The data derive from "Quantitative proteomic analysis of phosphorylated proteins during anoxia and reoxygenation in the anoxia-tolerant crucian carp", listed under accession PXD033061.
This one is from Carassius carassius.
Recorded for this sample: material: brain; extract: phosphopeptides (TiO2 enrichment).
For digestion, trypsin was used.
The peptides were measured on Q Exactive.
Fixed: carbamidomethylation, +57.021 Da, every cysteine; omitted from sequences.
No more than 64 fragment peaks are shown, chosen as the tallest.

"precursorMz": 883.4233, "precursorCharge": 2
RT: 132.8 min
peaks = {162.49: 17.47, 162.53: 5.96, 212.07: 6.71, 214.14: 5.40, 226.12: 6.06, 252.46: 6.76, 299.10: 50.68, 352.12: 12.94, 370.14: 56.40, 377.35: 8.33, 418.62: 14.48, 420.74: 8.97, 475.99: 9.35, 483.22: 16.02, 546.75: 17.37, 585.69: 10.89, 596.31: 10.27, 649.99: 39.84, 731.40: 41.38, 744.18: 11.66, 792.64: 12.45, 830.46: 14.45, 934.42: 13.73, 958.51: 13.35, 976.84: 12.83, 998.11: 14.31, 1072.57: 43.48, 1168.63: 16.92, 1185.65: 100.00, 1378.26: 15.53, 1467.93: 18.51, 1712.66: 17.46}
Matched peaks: y6 = 731.40, y7 = 830.46, y8 = 958.51, y9 = 1072.57, y10 = 1185.65, y10-NH3 = 1168.63, b2-H2O = 212.07, b3-H3PO4 = 299.10, b4-H3PO4 = 370.14, b5-H3PO4 = 483.22, b6-H3PO4 = 596.31, int S[Phospho]AI = 352.12
Putative peptide: DNS[Phospho]AILNQVNIEDLK
How sure: 99%
Monoisotopic mass: 1764.8295 Da | Precursor error: +1.4 ppm | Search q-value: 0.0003 | Source protein: 1-phosphatidylinositol 4,5-bisphosphate phosphodiesterase (LOC113068501, A0A6P6MLU0) | Protein positions: 958-972 | Order not shown by the fragments: D1-I5, N10-K15